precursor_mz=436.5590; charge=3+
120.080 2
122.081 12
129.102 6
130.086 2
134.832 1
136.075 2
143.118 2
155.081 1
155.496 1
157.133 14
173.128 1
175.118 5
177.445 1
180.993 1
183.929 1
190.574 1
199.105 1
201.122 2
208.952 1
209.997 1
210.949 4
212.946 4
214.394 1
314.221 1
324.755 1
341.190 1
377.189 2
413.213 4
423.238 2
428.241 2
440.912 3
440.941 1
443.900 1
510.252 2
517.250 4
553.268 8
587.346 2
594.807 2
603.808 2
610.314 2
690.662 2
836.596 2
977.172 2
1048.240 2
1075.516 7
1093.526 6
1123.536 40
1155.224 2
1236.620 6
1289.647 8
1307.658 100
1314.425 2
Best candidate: unknown
Neutral mass: 1306.655 Da

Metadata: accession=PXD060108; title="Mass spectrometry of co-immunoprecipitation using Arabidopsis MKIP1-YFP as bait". The analysed material came from Arabidopsis thaliana. Sample details: strain: Col-0; extract: anti-YFP co-immunoprecipitate. Proteins were digested with trypsin. Measurements were performed with Q Exactive as the instrument. Note that fragments of known charge are reported as if singly charged.